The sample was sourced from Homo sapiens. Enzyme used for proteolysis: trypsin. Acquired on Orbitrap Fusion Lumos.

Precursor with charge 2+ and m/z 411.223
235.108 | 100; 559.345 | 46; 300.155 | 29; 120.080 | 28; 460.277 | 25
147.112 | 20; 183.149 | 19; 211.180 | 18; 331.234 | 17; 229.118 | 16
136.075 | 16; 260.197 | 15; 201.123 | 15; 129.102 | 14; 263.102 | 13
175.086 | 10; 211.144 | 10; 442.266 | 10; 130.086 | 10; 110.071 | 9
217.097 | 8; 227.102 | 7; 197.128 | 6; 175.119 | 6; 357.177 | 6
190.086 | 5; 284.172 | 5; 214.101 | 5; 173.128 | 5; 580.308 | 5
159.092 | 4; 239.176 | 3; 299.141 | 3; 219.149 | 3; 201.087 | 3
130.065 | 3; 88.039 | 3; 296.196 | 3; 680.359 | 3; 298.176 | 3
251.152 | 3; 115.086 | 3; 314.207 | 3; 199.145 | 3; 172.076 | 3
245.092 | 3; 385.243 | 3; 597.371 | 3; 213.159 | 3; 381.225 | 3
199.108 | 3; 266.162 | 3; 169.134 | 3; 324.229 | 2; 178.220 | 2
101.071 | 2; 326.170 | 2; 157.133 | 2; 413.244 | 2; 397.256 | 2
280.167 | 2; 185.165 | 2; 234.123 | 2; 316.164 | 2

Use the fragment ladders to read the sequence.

Neutral precursor mass: 820.431 Da, from m/z 411.223 at charge 2+.

y-ion ladder, read starting at the C-terminus, from H2O plus a proton (19.018):
y1 147.112: +128.094 = K
y2 260.197: +113.085 = L/I
y3 331.234: +71.037 = A
y4 460.277: +129.043 = E
y5 559.345: +99.068 = V
From the last y ion up to MH+: 262.09 = a gap, perhaps D + F, or M + M

What the steps support is [262.09]VEALK; they leave the rest open. Mass does not tell L from I, so L stands for either.

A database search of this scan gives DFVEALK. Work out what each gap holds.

262.09: DF, 262.095 by calculation
Total: 820.433 Da calculated, 820.431 Da from the precursor.

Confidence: 0.99
Identified fragments:
* 147.112 = y1
* 260.197 = y2
* 331.234 = y3
* 460.277 = y4
* 559.345 = y5
* 263.102 = b2
* 129.102 = y1-H2O
* 130.086 = y1-NH3
* 314.207 = y3-NH3
* 442.266 = y4-H2O
* 245.092 = b2-H2O
* 88.039 = a1
* 235.108 = a2
* 201.087 = internal-EA
* 201.123 = internal-VE-CO
* 229.118 = internal-VE
* 300.155 = internal-VEA
* 120.080 = Imm-F